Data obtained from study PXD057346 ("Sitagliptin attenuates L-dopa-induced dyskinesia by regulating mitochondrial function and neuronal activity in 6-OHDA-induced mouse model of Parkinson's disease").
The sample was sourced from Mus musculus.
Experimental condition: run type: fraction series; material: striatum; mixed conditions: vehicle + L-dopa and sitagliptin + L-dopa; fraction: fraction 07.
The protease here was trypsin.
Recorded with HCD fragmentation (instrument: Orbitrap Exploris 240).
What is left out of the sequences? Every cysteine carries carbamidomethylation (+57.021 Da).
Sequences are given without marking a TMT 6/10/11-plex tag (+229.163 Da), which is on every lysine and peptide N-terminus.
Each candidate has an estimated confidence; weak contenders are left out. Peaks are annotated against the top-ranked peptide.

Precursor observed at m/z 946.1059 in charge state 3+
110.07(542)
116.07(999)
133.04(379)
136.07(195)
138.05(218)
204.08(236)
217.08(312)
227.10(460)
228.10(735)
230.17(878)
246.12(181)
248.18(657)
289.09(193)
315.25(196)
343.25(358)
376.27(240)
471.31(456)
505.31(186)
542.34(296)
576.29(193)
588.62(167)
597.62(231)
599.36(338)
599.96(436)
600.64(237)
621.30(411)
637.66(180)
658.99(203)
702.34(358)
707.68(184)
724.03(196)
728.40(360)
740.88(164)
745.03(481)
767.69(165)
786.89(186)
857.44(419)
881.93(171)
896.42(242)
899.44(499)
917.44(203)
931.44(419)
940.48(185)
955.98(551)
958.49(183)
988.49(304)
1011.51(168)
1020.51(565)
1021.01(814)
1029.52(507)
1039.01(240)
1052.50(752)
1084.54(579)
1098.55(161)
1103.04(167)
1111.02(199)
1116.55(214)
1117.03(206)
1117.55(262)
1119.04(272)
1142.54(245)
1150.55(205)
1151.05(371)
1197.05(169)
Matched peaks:
- y1 +P, 116.07
- b1 +L, 343.25
- b2 +Q, 471.31
- b3 +A, 542.34
- b4 +G, 599.36
- b5 +E, 728.40
- b6 +E, 857.44
- b7 +T, 958.49
- b8 +A, 1029.52
- b9 +S, 1116.55
- b12^2 +HYR, 786.89
- b15^2 +M[Oxidation]AA, 931.44
- b17^2 +LE, 1052.50
- y2-H2O, 227.10
- b7-H2O, 940.48
- b8-H2O, 1011.51
- b9-H2O, 1098.55
- a1, 315.25
- imm H, 110.07
- imm C(cam), 133.04
- imm Y, 136.07
- cleaved tag, 230.17
- b9 13C, 1117.55
Peptide call: LQAGEETASHYRM[Oxidation]AALEQCLSEP
Assignment confidence: almost certain, 99%
Runners-up: none
Mods: oxidation on M13
Elemental formula: C116[13C]4H191N32[15N]O42S2
Calculated mass: 2835.3370 Da
Bond coverage: 13 of 22
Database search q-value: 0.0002
From protein: Neurochondrin (Ncdn, Q9Z0E0)
Taxon: Mus musculus
Precursor neutral mass: 2835.296 Da
Residues the ladder does not order: H10-R12, M13-A15, L16-E17, Q18-E22